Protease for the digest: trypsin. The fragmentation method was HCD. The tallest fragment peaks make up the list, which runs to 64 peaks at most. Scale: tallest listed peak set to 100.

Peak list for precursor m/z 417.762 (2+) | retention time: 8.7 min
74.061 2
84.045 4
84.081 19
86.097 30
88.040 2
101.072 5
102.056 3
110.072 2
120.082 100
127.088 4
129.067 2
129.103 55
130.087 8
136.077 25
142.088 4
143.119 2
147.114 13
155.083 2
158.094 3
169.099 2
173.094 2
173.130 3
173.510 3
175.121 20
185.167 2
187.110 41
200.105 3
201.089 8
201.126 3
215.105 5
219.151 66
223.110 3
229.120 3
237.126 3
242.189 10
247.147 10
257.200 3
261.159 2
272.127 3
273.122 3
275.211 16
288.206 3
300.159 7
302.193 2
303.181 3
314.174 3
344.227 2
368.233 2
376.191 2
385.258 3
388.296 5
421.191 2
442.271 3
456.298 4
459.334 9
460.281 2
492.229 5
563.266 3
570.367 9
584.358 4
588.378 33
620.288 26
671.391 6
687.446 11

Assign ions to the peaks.
y(1) at 147.114, y(2) at 275.211, y(3) at 388.296, y(4) at 459.334, y(5) at 588.378, y(6) at 687.446, y(6)²⁺ at 344.227, b(2) at 247.147, b(3) at 376.191, y(1)-H2O at 129.103, y(1)-NH3 at 130.087, y(2)-H2O at 257.200, y(5)-H2O at 570.367, a(2) at 219.151, internal-EA-CO at 173.094, internal-EA at 201.089, internal-VE-CO at 201.126, internal-VE at 229.120, internal-LK at 242.189, internal-VEA at 300.159, internal-EAL at 314.174, internal-EALK at 442.271, immonium E-H2O at 84.045, immonium K-NH3 at 84.081, immonium L/I at 86.097, immonium E at 102.056, immonium F at 120.082

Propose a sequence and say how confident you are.
FVEALKK 0.99
Likely co-fragmented peptide: DVGAAMDR/2 at m/z 417.70, with y(1) at 175.121, b(2) at 215.105, b(3) at 272.127, y(3) at 421.191, y(4) at 492.229, y(5) at 563.266, y(6) at 620.288